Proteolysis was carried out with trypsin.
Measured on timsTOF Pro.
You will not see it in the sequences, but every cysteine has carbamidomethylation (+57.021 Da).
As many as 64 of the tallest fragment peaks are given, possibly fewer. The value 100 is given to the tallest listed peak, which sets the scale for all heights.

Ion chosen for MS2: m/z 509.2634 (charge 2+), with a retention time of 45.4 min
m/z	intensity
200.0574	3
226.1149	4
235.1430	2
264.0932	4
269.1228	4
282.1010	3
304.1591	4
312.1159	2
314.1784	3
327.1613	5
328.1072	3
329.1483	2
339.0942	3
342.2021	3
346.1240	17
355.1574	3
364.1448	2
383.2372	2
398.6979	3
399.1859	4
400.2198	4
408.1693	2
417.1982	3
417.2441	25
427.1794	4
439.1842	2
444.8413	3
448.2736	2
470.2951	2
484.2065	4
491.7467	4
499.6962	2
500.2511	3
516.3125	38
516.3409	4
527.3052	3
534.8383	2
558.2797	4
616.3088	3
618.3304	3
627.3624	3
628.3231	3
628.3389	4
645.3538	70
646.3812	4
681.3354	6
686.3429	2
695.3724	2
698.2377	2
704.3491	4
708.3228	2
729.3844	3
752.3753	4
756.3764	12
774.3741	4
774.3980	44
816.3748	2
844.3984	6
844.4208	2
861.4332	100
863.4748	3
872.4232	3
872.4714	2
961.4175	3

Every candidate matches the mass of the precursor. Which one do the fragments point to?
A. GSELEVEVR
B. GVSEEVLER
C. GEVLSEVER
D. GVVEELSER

B, peptide GVSEEVLER. b and y ion matches: 0 for A, 6 for B, 1 for C and 2 for D.

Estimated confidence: 99%
Labelled peaks: 226.1149: b3-H2O, 304.1591: y2, 314.1784: y5-H2O^2, 342.2021: EVL internal, 346.1240: SEE internal, 355.1574: b4-H2O, 400.2198: y3-NH3, 417.2441: y3, 484.2065: b5-H2O, 516.3125: y4, 628.3231: y5-NH3, 645.3538: y5, 774.3980: y6, 844.3984: y7-NH3, 861.4332: y7